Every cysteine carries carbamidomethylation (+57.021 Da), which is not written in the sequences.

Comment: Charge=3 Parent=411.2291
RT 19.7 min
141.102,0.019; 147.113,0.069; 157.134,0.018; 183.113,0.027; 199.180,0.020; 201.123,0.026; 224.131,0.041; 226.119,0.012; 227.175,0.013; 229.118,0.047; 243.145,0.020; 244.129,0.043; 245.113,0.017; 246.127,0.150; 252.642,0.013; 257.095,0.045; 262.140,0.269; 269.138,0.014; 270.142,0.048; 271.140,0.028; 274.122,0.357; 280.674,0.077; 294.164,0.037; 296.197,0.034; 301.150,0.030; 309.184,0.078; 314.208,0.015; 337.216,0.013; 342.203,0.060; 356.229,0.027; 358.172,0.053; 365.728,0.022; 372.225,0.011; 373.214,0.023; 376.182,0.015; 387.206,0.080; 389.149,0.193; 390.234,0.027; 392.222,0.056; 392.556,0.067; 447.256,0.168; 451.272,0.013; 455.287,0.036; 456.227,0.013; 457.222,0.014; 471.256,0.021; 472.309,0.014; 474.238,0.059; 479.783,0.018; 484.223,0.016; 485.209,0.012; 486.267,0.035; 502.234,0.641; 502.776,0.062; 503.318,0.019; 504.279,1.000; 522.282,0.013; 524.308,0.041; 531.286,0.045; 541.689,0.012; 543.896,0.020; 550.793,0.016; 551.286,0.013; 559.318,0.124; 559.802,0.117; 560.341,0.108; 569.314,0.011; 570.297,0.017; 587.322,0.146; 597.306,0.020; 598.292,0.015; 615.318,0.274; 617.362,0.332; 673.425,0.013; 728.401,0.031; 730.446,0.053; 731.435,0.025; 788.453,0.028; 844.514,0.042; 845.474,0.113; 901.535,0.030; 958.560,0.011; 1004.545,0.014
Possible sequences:
* ICLDILK[GG]DK | firm
Modifications: a diglycine remnant of ubiquitin on K7; Molecular formula: C53H94N14O17S; Error: +1.0 ppm; Bond coverage: 8 of 8; Protein: Ubiquitin-conjugating enzyme E2 N (UBE2N, P61088); Protein positions: 86-94; Observed mass: 1230.665 Da; Residues the ladder does not order: none
Annotation: 147.113 is y1 | 199.180 is int IL-CO | 201.123 is int LD-CO | 227.175 is int IL | 229.118 is int LD | 244.129 is y2-H2O | 245.113 is y2-NH3 | 246.127 is a2 | 252.642 is y3^2+ | 262.140 is y2 | 274.122 is b2 | 309.184 is y4^2+ | 342.203 is int LDI | 356.229 is int LK[GG] | 358.172 is int K[GG]D | 365.728 is y5^2+ | 387.206 is b3 | 389.149 is int CLD | 455.287 is int LDIL | 471.256 is int LK[GG]D | 474.238 is a4 | 479.783 is y7^2+ | 484.223 is b4-H2O | 486.267 is y3-H2O | 502.234 is b4 | 504.279 is y3 | 550.793 is y8-H2O^2+ | 551.286 is y8-NH3^2+ | 559.802 is y8^2+ | 587.322 is a5 | 597.306 is b5-H2O | 615.318 is b5 | 617.362 is y4 | 728.401 is b6 | 730.446 is y5 | 845.474 is y6 | 958.560 is y7

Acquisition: organism=Homo sapiens. Recorded for this sample: treatment: vehicle (DMSO). Protease for the digest: trypsin. Peptides were fragmented with HCD and the spectra were recorded on Orbitrap Fusion Lumos.